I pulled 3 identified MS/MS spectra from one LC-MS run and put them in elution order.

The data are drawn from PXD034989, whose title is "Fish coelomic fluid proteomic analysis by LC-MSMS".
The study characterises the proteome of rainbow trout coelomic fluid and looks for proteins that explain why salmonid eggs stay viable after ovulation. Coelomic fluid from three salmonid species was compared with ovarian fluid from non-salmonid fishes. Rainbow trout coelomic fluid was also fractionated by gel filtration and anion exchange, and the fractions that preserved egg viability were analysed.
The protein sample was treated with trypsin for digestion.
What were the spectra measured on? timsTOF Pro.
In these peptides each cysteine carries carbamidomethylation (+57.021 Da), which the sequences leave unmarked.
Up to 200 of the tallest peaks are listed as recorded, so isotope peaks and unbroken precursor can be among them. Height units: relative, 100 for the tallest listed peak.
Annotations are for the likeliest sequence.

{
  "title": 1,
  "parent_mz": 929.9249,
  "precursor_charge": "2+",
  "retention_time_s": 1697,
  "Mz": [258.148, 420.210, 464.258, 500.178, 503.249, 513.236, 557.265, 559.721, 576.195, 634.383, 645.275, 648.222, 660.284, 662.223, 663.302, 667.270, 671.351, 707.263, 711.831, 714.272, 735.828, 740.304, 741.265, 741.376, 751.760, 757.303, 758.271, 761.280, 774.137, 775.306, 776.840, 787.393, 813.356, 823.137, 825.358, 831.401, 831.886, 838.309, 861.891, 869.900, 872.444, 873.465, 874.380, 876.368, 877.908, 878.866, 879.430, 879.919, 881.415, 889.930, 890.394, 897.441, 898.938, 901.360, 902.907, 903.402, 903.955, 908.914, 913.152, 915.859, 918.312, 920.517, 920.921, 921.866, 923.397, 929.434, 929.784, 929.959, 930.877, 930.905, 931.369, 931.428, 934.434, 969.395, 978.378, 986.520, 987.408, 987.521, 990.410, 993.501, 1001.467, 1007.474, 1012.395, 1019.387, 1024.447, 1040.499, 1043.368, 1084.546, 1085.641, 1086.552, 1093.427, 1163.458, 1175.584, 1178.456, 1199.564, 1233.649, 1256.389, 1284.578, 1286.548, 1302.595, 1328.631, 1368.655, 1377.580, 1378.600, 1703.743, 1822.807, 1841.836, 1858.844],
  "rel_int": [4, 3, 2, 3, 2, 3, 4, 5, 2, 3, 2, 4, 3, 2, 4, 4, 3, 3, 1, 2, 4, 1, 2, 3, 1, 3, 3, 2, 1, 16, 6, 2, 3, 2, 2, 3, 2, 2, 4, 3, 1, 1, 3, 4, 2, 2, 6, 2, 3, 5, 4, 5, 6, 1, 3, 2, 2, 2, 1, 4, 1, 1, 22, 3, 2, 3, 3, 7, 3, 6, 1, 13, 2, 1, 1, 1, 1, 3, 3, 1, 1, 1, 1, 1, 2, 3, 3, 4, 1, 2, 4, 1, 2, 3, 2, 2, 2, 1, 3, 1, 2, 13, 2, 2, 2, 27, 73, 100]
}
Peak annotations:
y4+ 420.210
y5+ +H 557.265
y7+ +AI 741.376
y10+ +PM[Oxidation]V 1084.546
y11+ +D 1199.564
y12+ +E 1328.631
b6+ 660.284
b7+ +D 775.306
b9+ +PM[Oxidation] 1019.387
b12+ +VAI 1302.595
b15++ +HAD 813.356
b5-H2O+ 513.236
b7-H2O+ 757.303
b7-NH3+ 758.271
b12-H2O+ 1284.578
parent-H2O++ 920.921
parent+ 1858.844
Proposed peptide: ISNTDEDPM[Oxidation]VAIHADSK
Assignment confidence: almost certain, 99%
Not ruled out: none in contention
Bonds covered: 8 of 16

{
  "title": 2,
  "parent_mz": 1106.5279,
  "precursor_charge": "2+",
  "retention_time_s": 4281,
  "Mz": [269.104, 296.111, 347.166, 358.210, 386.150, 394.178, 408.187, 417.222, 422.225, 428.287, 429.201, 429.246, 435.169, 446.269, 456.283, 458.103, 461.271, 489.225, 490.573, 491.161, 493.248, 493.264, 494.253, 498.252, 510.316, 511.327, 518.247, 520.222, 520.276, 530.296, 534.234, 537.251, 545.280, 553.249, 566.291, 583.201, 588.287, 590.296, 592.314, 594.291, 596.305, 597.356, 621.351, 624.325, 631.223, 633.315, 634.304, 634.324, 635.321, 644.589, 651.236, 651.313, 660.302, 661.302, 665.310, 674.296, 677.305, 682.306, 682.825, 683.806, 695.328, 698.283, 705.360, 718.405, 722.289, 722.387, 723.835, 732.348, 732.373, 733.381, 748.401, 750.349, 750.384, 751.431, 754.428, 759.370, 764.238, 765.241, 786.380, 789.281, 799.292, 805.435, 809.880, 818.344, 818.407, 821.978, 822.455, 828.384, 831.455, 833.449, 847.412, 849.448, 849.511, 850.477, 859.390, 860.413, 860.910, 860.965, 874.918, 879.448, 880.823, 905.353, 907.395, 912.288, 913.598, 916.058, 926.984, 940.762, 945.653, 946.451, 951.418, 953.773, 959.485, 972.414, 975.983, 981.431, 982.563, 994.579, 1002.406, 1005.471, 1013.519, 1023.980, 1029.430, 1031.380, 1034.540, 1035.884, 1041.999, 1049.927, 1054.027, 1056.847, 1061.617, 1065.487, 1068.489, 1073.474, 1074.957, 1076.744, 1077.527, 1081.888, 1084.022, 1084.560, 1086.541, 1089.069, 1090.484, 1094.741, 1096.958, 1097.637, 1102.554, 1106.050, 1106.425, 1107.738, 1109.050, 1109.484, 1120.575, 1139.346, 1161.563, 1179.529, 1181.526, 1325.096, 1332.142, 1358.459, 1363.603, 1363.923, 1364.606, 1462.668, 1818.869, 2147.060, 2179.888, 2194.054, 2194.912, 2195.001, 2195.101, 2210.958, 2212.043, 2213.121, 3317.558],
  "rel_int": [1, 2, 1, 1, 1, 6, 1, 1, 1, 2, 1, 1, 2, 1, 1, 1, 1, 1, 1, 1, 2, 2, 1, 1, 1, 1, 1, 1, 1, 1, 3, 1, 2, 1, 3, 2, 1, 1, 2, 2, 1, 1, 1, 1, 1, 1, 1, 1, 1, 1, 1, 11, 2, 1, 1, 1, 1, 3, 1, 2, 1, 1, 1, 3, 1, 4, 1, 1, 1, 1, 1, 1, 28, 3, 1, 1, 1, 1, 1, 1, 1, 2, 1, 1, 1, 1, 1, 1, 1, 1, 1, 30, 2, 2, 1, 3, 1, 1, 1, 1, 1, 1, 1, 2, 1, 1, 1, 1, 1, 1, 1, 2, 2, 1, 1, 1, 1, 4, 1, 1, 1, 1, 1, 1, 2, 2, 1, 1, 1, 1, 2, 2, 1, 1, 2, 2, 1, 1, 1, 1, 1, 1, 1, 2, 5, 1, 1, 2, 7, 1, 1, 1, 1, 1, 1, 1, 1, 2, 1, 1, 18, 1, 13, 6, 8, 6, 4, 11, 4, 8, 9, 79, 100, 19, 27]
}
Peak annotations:
y3+ +NQR 417.222
y4+ +Q 545.280
y5+ +D 660.302
y6+ +V 759.370
y9+ +SM[Oxidation]W 1179.529
y11+ +PS 1363.603
y11++ 682.306
y12+ +V 1462.668
y14++ +GV 809.880
y15++ +T 860.413
y16+ +V 1818.869
y17++ +V 959.485
b3+ +MYV 394.178
b4+ +V 493.248
b5+ +T 594.291
b6+ +G 651.313
b7+ +V 750.384
b8+ +V 849.448
b11+ +PSS 1120.575
b6-H2O+ 633.315
b7-H2O+ 732.373
b8-H2O+ 831.455
b11-H2O+ 1102.554
a7+ 722.387
parent+ 2212.043
int. SM[Oxidation]WV 520.222
b4+ iso1 494.253
y5+ iso1 661.302
y15++ iso1 860.910
y11+ iso1 1364.606
Proposed peptide: MYVVTGVVPSSM[Oxidation]WVDQNQR
Assignment confidence: almost certain, 99%
Not ruled out: none in contention
Bonds covered: 13 of 18

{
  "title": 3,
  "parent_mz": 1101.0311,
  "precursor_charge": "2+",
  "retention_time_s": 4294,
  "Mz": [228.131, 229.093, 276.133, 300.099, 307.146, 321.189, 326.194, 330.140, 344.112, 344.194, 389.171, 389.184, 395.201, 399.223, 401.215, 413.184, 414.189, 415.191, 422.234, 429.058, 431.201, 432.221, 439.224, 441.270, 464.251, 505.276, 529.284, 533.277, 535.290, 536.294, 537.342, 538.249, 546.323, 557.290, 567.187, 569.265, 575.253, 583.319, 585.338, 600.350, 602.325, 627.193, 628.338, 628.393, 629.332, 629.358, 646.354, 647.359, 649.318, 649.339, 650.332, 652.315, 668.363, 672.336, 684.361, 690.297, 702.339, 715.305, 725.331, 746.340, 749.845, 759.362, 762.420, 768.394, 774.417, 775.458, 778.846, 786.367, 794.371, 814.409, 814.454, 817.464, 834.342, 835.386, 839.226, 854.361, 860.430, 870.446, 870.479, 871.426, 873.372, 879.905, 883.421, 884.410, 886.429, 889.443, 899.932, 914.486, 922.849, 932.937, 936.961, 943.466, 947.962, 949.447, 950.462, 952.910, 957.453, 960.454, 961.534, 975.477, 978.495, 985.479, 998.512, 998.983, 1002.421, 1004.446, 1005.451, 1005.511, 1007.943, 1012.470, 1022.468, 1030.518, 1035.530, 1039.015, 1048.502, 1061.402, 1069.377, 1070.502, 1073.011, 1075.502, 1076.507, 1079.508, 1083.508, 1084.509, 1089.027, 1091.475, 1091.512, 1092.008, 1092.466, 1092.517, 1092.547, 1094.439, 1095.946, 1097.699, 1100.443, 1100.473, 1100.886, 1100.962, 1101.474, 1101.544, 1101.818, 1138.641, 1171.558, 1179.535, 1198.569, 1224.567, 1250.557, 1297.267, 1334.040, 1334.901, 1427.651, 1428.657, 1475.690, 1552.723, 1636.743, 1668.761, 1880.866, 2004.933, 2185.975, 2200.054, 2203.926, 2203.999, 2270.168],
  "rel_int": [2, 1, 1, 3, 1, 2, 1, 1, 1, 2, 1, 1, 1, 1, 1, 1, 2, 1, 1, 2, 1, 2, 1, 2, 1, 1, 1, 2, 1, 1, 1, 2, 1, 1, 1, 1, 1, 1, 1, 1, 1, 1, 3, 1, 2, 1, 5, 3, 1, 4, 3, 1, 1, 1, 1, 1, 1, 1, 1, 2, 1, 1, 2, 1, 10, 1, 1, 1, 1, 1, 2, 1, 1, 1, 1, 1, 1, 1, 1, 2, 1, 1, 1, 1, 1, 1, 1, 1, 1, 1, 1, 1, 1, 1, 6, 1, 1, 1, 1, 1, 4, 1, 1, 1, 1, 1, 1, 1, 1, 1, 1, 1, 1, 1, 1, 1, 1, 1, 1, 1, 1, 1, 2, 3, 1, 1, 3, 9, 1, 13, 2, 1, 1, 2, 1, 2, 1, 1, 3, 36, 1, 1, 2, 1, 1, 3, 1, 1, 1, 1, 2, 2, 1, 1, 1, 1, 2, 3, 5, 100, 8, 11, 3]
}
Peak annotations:
y5+ 535.290
y6+ +N 649.339
y7+ +I 762.420
y9+ +TD 978.495
y11+ +GY 1198.569
y13+ +DN 1427.651
y15+ +IQ 1668.761
y17++ +QT 949.447
y18++ +V 998.983
b4+ 432.221
b5+ +T 533.277
b6+ +I 646.354
b7+ +Q 774.417
b8+ +D 889.443
b14+ 1552.723
y6-CH4SO+ 585.338
y8-NH3+ 860.430
y17-NH3+ 1880.866
b6-H2O+ 628.338
b6-NH3+ 629.332
b8-H2O+ 871.426
b9-H2O+ 985.479
a5+ 505.276
parent-H2O++ 1092.008
b6+ iso1 647.359
parent-H2O++ iso1 1092.517
y13+ iso1 1428.657
Proposed peptide: GFVQTIQDNGYTDINGALM[Oxidation]K
Assignment confidence: almost certain, 99%
Not ruled out: none in contention
Bonds covered: 12 of 19